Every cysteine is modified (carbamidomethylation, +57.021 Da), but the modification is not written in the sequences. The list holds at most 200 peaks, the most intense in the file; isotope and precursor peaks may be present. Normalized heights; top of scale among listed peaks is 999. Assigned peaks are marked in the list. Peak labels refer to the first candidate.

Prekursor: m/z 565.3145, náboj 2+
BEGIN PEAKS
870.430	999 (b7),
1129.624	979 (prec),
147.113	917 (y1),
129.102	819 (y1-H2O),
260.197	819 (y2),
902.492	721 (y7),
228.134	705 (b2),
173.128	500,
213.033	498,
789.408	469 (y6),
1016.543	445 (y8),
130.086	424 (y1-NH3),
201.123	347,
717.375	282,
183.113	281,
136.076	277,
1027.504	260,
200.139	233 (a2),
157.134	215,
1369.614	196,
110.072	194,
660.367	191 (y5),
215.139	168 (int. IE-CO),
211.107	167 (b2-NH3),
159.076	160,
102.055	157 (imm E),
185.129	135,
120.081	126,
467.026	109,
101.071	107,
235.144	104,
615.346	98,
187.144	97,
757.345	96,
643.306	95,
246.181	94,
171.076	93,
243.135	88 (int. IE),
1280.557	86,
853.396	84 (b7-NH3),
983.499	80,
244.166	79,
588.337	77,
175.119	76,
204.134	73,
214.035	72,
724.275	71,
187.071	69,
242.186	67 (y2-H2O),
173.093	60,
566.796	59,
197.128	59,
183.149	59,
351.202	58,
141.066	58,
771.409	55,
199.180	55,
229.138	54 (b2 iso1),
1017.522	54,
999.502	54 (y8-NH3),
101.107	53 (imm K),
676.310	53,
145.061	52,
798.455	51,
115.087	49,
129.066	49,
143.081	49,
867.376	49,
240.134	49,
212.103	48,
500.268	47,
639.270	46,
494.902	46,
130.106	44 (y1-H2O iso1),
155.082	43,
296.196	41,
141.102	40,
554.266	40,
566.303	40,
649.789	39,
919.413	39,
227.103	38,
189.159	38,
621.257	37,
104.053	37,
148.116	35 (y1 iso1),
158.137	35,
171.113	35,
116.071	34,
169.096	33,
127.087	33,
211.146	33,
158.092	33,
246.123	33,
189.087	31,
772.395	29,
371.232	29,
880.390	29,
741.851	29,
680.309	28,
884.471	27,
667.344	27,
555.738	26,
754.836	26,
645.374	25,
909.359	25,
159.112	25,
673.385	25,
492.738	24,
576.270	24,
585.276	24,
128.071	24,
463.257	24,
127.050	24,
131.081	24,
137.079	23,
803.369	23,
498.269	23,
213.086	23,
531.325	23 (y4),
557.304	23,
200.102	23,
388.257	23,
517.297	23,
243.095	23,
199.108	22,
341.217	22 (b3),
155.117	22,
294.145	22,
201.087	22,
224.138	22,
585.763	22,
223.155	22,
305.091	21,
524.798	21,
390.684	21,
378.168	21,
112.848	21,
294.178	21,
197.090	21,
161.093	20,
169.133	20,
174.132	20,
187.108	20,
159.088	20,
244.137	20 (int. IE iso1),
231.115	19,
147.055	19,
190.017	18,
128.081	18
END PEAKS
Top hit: LNIEERDIK (prob. 99%)
Mods: none
Theoretical neutral mass: 1128.6139 Da
Error: +0.5 ppm
Bond coverage: 7 of 8
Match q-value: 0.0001
Precursor neutral mass: 1128.614 Da
Stretches of unproven order: R6-D7

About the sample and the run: The material is from Danio rerio. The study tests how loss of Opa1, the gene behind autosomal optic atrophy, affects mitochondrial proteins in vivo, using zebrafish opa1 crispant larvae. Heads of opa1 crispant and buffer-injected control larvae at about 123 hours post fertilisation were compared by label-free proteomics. The digesting enzyme was trypsin. The spectra were recorded on Q Exactive. Note that fragments of known charge are reported as if singly charged.